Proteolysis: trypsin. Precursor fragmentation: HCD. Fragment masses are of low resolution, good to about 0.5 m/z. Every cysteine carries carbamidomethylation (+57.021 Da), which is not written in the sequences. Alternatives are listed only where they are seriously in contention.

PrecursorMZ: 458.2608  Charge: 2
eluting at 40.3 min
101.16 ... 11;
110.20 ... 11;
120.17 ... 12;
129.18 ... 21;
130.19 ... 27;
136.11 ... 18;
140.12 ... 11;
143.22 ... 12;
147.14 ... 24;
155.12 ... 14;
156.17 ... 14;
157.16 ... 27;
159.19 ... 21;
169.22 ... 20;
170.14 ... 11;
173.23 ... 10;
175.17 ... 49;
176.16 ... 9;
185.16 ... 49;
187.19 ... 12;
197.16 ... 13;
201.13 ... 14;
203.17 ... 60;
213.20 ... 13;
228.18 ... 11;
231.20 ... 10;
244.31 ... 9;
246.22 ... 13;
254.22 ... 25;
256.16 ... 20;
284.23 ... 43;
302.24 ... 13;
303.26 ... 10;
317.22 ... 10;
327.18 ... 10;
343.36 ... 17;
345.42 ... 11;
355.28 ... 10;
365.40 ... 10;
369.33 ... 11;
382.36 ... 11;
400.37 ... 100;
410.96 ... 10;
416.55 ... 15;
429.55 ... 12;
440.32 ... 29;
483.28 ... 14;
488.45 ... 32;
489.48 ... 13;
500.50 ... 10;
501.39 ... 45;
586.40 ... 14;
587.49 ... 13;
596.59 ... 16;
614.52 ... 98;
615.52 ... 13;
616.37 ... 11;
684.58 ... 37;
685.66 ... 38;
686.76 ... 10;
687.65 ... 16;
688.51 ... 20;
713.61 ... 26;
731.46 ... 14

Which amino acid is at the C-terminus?
Lysine, K.

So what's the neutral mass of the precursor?
914.507 Da. Working: subtract the proton mass 1.00728 from the m/z, then multiply by 2.

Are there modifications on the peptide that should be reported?
None.

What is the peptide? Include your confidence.
DSVLTPGVK
Assignment confidence: very strong
Not ruled out: none close

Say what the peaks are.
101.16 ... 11 ?;
110.20 ... 11 ?;
120.17 ... 12 ?;
129.18 ... 21 y1-18;
130.19 ... 27 y1-17;
136.11 ... 18 ?;
140.12 ... 11 ?;
143.22 ... 12 ?;
147.14 ... 24 y1;
155.12 ... 14 ?;
156.17 ... 14 ?;
157.16 ... 27 ?;
159.19 ... 21 ?;
169.22 ... 20 ?;
170.14 ... 11 ?;
173.23 ... 10 ?;
175.17 ... 49 a2;
176.16 ... 9 ?;
185.16 ... 49 b2-18;
187.19 ... 12 ?;
197.16 ... 13 ?;
201.13 ... 14 ?;
203.17 ... 60 b2;
213.20 ... 13 ?;
228.18 ... 11 ?;
231.20 ... 10 ?;
244.31 ... 9 ?;
246.22 ... 13 y2;
254.22 ... 25 ?;
256.16 ... 20 ?;
284.23 ... 43 b3-18;
302.24 ... 13 b3;
303.26 ... 10 y3;
317.22 ... 10 ?;
327.18 ... 10 ?;
343.36 ... 17 ?;
345.42 ... 11 ?;
355.28 ... 10 ?;
365.40 ... 10 ?;
369.33 ... 11 ?;
382.36 ... 11 ?;
400.37 ... 100 y4;
410.96 ... 10 ?;
416.55 ... 15 ?;
429.55 ... 12 ?;
440.32 ... 29 ?;
483.28 ... 14 ?;
488.45 ... 32 ?;
489.48 ... 13 ?;
500.50 ... 10 ?;
501.39 ... 45 y5;
586.40 ... 14 ?;
587.49 ... 13 ?;
596.59 ... 16 ?;
614.52 ... 98 y6;
615.52 ... 13 y6 M+1;
616.37 ... 11 ?;
684.58 ... 37 ?;
685.66 ... 38 ?;
686.76 ... 10 ?;
687.65 ... 16 ?;
688.51 ... 20 ?;
713.61 ... 26 y7;
731.46 ... 14 ?

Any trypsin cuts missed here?
It has none.

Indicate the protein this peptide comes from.
Transketolase (DR_2256, Q9RS71), residues 603 to 611.

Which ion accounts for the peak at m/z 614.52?
The signal at m/z 614.52 is annotated y6: the last 6 residues (LTPGVK), charge 1+.